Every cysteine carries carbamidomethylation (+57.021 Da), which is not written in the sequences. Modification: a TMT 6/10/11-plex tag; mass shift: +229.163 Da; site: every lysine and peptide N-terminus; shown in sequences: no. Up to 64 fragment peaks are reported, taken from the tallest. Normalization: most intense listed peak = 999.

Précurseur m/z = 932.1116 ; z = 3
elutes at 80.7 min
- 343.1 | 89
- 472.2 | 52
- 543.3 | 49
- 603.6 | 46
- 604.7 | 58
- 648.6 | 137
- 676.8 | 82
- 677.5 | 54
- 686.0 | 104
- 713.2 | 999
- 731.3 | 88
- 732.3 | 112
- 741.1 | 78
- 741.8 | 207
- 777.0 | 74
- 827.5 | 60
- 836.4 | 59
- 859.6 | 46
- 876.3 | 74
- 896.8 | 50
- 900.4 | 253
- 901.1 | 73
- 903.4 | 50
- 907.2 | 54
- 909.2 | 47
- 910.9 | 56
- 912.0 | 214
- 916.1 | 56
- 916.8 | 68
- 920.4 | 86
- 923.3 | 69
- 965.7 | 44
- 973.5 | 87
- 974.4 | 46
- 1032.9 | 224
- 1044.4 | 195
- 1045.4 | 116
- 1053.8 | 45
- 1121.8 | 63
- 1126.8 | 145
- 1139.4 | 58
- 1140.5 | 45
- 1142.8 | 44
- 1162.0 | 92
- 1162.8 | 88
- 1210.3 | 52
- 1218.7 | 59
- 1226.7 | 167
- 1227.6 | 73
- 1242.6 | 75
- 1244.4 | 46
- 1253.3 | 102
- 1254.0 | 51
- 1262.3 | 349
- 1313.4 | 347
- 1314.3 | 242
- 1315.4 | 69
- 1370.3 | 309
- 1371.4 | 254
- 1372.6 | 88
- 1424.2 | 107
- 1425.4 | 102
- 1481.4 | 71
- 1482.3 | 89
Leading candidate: SMFLQM(+15.99)GTTAGPPGEAGGGAGMAEAPR (confidence 90%); alternatively SM(+15.99)FLQMGTTAGPPGEAGGGAGMAEAPR (confidence 10%)
Mods: oxidation on M6
Formula: C114[13C]4H189N32[15N]O39S3
Calculated mass: 2793.3087 Da
Explained intensity: 64%
Cleavages seen: 13 of 26
From protein: Neurabin-2 (Ppp1r9b, Q6R891)
Taxon: Mus musculus
Order not fixed by the main ion series: S1-Q5, M6-T8, P12-E15, G18-A20, G21-M22, P26-R27
What each peak is, assuming the first: 713.2 is y(16)^2+, 1262.3 is b(25)^2+, 1313.4 is b(10), 1370.3 is b(11), 1371.4 is b(11) isotope, 1314.3 is b(10) isotope, 1032.9 is b(20)^2+, 741.8 is y(17)^2+, 1044.4 is y(12), 1226.7 is b(24)^2+, 1126.8 is b(22)^2+, 1045.4 is y(12) isotope, 732.3 is y(17)-18^2+, 1424.2 is y(16), 1425.4 is y(16) isotope, 1162.0 is b(23)^2+, 343.1 is y(3), 731.3 is y(7), 973.5 is y(11), 1242.6 is b(9), 777.0 is y(18)^2+, 1481.4 is y(17), 827.5 is y(19)^2+, 836.4 is b(5), 916.1 is y(10), 472.2 is y(4), 543.3 is y(5), 974.4 is y(11) isotope

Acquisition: Species in the dataset: Homo sapiens and Mus musculus. Sample conditions: material: hippocampus; tmt channels: Ubqln2 knockout and wild type littermates mixed; method: TMT10-plex SPS-MS3, Orbitrap Fusion; fraction: 2. Enzyme used for proteolysis: trypsin. The data were collected using CID fragmentation. MS2 resolution: low (0.5 m/z tolerance).